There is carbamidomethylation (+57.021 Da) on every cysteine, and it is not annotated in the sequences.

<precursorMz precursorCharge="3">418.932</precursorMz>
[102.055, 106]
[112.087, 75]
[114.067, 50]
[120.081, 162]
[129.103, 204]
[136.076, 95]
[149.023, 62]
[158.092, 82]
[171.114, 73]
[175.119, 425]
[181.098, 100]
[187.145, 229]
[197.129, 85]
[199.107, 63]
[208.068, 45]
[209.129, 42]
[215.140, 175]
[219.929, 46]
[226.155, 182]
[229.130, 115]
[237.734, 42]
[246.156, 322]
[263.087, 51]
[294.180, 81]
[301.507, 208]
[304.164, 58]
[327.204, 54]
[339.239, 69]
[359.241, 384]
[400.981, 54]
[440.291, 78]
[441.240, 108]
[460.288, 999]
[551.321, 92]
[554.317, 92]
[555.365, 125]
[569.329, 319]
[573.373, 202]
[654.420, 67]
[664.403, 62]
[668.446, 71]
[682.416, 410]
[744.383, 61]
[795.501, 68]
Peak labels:
y1	175.119
y2	246.156
y3	359.241
y4	460.288
y5	573.373
b2	226.155
b3	327.204
b4	440.291
b5	569.329
b6	682.416
b7	795.501
y1-NH3	158.092
y2-NH3	229.130
y5-H2O	555.365
y6-H2O	668.446
b2-NH3	209.129
b5-H2O	551.321
b6-H2O	664.403
a6	654.420
internal PT-CO	171.114
internal PT-H2O	181.098
internal TL-CO	187.145
internal TL-H2O	197.129
internal PT	199.107
internal TL	215.140
internal PTLEL	554.317
Imm-E	102.055
Imm-R-NH3	112.087
Sequence: KPTLELLTLAR - very strong, 99%
Elemental formula: C57H103N15O16
Calculated mass: 1253.7707 Da
Intensity explained: 78%
Cleavages seen: 9 of 10
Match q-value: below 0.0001
Protein: Electron transfer flavoprotein subunit alpha/FixB family protein (OGH68_04225, A0ABY6I1B5)
Observed mass: 1253.774 Da

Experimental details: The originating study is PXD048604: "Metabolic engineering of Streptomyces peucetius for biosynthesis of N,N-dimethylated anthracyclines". This sample is of Streptomyces peucetius subsp. caesius origin. The enzyme used for digestion was trypsin. For these measurements the instrument was Q Exactive HF and fragmentation was done by HCD.